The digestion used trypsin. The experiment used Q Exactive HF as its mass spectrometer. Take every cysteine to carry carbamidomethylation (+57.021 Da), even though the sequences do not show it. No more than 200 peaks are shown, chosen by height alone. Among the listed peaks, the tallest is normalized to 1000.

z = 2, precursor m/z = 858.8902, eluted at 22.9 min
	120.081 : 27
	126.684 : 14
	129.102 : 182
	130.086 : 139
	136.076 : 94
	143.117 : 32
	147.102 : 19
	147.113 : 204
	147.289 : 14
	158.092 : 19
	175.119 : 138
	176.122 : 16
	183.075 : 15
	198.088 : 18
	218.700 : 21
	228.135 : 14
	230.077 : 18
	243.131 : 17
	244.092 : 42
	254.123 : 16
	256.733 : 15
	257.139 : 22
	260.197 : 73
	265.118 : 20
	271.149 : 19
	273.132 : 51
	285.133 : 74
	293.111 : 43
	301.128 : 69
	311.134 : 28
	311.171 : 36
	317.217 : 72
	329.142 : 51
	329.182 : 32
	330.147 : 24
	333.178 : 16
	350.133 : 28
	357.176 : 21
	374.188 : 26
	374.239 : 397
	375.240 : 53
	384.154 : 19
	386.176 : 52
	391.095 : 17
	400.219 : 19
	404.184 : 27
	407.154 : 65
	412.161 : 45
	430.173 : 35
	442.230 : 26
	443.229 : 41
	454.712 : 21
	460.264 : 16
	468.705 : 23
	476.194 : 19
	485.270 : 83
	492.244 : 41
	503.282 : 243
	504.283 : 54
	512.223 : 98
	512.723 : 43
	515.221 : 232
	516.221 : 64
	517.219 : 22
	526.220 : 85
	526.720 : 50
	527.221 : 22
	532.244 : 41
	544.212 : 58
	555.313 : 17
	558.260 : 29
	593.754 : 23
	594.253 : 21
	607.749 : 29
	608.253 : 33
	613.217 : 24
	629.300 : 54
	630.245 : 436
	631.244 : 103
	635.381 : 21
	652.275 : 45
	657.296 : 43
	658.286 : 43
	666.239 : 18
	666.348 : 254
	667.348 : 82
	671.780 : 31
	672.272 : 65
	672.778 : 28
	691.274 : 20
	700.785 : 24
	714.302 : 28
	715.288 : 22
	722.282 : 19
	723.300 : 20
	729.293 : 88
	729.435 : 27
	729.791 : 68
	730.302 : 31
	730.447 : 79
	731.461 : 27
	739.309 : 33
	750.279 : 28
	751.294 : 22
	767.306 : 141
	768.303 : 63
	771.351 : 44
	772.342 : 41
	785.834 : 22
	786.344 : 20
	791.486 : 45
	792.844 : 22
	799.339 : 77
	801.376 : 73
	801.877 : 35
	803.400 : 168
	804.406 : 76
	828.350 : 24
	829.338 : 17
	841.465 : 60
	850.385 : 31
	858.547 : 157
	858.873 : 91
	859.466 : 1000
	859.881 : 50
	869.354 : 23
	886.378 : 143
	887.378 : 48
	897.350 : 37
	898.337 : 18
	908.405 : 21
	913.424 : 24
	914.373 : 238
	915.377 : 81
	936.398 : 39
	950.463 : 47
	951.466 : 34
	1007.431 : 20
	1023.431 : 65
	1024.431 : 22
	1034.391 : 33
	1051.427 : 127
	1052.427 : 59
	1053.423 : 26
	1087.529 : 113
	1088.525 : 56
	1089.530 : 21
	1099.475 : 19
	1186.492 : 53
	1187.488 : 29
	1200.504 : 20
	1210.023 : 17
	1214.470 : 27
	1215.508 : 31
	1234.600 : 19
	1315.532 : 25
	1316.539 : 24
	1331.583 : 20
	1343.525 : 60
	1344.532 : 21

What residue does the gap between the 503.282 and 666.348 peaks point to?
With a residue mass of 163.063, tyrosine (Y) matches the gap of 163.066.

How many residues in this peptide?
The peptide is 14 residues long.

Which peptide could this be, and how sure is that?
1. DNREDHFHYEGGIK | firm, 99%

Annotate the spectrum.
F immonium	120.081
y(1)-H2O	129.102
y(1)-NH3	130.086
Y immonium	136.076
y(1)	147.113
internal-GGI	228.135
b(2)	230.077
internal-EGG	244.092
internal-HF-CO	257.139
y(2)	260.197
internal-YE-CO	265.118
internal-NR	271.149
internal-HY-CO	273.132
internal-HF	285.133
internal-YE	293.111
internal-HY	301.128
y(3)	317.217
internal-YEG	350.133
internal-EGGI	357.176
y(4)	374.239
y(4) iso1	375.240
b(3)	386.176
internal-YEGG	407.154
internal-HYE-H2O	412.161
internal-HYE	430.173
y(5)-H2O	485.270
y(5)	503.282
y(5) iso1	504.283
b(4)	515.221
b(4) iso1	516.221
b(8)++	526.220
b(8)++ iso1	526.720
b(8)++ iso2	527.221
b(9)++	607.749
b(9)++ iso1	608.253
b(5)-NH3	613.217
b(5)	630.245
b(5) iso1	631.244
y(11)-H2O++	657.296
y(6)	666.348
y(6) iso1	667.348
b(10)++	672.272
b(10)++ iso1	672.778
b(11)++	700.785
b(12)++	729.293
b(12)++ iso1	729.791
a(6)	739.309
b(6)-NH3	750.279
b(6)	767.306
b(6) iso1	768.303
b(13)++	785.834
y(13)++	801.376
y(13)++ iso1	801.877
y(7)	803.400
y(7) iso1	804.406
precursor-NH3++	850.385
a(7)	886.378
a(7) iso1	887.378
b(7)-NH3	897.350
b(7)	914.373
b(7) iso1	915.377
y(8)	950.463
y(8) iso1	951.466
a(8)	1023.431
a(8) iso1	1024.431
b(8)-NH3	1034.391
b(8)	1051.427
b(8) iso1	1052.427
b(8) iso2	1053.423
y(9)	1087.529
y(9) iso1	1088.525
y(9) iso2	1089.530
y(11)	1331.583
b(10)	1343.525
b(10) iso1	1344.532

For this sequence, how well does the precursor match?
By calculation the m/z is 858.8899, which means an error of +0.4 ppm.

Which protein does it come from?
DNA gyrase subunit B (gyrB, B4F0U8, Proteus mirabilis), residues 210 to 223.

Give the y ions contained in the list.
y1, y2, y3, y4, y5, y6, y7, y8, y9, y11 and y13.